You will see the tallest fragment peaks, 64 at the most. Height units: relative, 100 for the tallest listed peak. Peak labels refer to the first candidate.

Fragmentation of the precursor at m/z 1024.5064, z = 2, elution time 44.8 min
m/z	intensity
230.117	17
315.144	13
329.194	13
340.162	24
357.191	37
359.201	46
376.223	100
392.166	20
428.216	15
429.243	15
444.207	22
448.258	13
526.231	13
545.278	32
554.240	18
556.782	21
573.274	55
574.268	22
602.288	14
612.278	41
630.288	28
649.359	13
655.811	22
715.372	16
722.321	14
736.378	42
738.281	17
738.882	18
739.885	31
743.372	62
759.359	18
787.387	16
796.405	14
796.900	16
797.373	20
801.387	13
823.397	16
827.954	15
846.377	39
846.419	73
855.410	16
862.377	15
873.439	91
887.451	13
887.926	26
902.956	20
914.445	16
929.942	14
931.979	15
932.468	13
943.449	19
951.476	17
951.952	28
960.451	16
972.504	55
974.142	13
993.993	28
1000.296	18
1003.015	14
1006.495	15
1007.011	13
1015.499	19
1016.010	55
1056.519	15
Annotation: y3 at 376.22, y6 at 649.36, y7 at 736.38, y8 at 873.44, y9 at 972.50, y16^2 at 846.42, y17^2 at 902.96, b3 at 357.19, b5 at 573.27, b6 at 630.29, b7 at 743.37, b15^2 at 801.39, b18^2 at 951.48, y4-H2O at 429.24, y10-NH3 at 1056.52, y15-NH3^2 at 787.39, b6-H2O at 612.28, a3 at 329.19, a7 at 715.37, precursor-H2O^2 at 1015.50, precursor-NH3^2 at 1016.01
Likeliest peptide: WGITDGLMTTVHSTTATQK
Probability: 0.99
Modified residues: none; Precursor mass error: -3.0 ppm; Cleavages seen: 12 of 18; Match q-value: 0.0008; Source protein: Glyceraldehyde-3-phosphate dehydrogenase (gap, A0A076J4V9); Protein's organism: Phocaeicola dorei; Measured neutral mass: 2046.998 Da; Stretches of unproven order: W1-G2, T4-D5, M8-T10, T17-Q18

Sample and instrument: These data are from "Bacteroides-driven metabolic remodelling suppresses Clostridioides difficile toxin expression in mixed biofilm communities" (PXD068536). The sample was prepared from Phocaeicola dorei CL02T00C15. The enzyme used for digestion was trypsin. MS/MS acquired on timsTOF Pro.